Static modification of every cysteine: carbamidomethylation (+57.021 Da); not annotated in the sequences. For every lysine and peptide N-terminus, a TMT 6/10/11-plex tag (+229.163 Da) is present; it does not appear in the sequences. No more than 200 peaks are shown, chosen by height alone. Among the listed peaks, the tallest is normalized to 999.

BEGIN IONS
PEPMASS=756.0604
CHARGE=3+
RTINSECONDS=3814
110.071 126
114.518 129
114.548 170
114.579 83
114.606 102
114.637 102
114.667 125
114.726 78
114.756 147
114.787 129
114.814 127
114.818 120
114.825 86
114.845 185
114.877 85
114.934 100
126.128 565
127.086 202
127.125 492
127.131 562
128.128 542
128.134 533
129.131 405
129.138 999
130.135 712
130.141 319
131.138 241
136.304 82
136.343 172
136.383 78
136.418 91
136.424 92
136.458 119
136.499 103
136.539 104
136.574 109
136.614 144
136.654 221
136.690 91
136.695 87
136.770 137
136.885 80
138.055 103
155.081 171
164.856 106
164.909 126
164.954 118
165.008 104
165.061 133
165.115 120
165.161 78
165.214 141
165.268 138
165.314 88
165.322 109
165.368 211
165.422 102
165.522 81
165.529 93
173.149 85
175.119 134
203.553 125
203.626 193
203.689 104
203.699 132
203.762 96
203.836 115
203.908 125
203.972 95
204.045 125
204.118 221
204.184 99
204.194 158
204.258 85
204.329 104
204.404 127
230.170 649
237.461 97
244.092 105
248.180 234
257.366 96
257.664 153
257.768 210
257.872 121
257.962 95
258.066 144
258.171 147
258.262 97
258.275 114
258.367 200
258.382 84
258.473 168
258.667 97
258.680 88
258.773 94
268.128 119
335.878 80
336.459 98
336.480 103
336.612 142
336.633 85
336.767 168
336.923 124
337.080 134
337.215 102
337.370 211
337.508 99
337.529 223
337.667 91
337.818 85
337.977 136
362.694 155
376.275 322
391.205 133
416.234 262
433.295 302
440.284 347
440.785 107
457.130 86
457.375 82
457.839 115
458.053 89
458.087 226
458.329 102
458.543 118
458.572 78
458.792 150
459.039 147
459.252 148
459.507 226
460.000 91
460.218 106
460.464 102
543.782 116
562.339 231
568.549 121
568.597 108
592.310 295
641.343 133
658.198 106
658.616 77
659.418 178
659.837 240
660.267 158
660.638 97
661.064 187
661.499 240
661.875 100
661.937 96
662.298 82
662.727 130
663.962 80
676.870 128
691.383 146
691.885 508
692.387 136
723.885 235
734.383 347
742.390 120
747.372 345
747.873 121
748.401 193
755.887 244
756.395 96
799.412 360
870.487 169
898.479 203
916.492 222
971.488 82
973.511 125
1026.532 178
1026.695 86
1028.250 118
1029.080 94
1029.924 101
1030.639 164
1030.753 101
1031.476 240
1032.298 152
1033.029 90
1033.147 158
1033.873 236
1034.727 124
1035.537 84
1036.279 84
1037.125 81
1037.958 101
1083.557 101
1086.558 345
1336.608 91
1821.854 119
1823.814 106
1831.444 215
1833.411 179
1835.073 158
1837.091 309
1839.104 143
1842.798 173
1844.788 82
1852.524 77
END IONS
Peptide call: GEPGATGVQGPP(ox)GPAGEEGK (0.90)
Modified residues: oxidation on P12
Molecular formula: C91[13C]8H158N24[15N]2O34
Precursor mass error: -2.2 ppm
Share of listed intensity explained: 32%
Source protein: Collagen alpha-1(I) chain (Col1a1, P11087)
Location: 438-457
Fragment ions: 126.128 reporter ion, 127.125 reporter ion, 127.131 reporter ion, 128.128 reporter ion, 128.134 reporter ion, 129.131 reporter ion, 129.138 reporter ion, 130.135 reporter ion, 130.141 reporter ion, 131.138 reporter ion, 230.170 tag ion, 268.128 internal-GPP(ox), 376.275 y1, 416.234 b2, 433.295 y2, 543.782 y9²⁺, 562.339 y3, 592.310 y10²⁺, 641.343 b5, 691.383 y4, 734.383 y13²⁺, 742.390 b6, 748.401 y5, 799.412 b7, 870.487 a8, 898.479 b8, 916.492 y7, 973.511 y8, 1026.532 b9, 1083.557 b10, 1086.558 y9

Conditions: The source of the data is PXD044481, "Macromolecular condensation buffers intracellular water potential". The sample material stems from Mus musculus. Sample conditions: material: primary lung fibroblasts; tmt channels: control, hypoosmotic, hyperosmotic, low temperature, high temperature (duplicates) mixed in one run. Digestion of the proteins employed trypsin. Instrument: Q Exactive; fragmentation: HCD.